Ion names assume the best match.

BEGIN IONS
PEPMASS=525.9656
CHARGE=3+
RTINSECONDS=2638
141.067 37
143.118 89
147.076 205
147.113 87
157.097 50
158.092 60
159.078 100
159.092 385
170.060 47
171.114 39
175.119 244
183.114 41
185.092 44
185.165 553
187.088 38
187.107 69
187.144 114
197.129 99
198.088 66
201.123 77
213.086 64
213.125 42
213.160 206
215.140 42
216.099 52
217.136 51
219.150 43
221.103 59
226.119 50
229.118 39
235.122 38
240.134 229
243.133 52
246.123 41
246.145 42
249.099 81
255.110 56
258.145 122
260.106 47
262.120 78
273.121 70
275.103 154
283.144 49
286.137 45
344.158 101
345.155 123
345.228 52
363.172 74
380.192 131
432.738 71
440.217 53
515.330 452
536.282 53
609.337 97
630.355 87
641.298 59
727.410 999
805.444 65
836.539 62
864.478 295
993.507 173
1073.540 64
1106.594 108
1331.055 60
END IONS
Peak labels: 175.119 (y1+); 345.228 (y3+); 515.330 (y5+); 630.355 (y6+); 727.410 (y7+); 432.738 (y8++); 993.507 (y9+); 1106.594 (y10+); 213.160 (b2+); 158.092 (y1-NH3+); 185.165 (a2+); 141.067 (int AS-H2O); 143.118 (int VA-CO); 157.097 (int VG); 159.078 (int AS); 171.114 (int VA); 185.092 (int PD-CO); 187.107 (int SV); 213.086 (int PD); 215.140 (int LE-CO); 240.134 (int VAS-H2O); 243.133 (int LE); 258.145 (int VAS); 286.137 (int DAV); 380.192 (int LEH); 440.217 (int PDAVG)
Best candidate: LVASVLEHPDAVGLR
How sure: high
Modified residues: none; Mass error: -1.9 ppm; Bond coverage: 9 of 14; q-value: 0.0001

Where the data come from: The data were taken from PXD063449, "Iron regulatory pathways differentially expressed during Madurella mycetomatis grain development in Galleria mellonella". This one is from Madurella mycetomatis. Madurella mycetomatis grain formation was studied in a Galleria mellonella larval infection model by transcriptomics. Recorded for this sample: strain: MM55; material: mycelia; treatment: iron limitation; time: 7 days; medium: iron-deplete yeast nitrogen base with glucose and glutamine, pH 6.5; extract: SDS lysate, FASP tryptic digest. The digestion used trypsin. The measurements used Q Exactive as the mass spectrometer and HCD for fragmentation.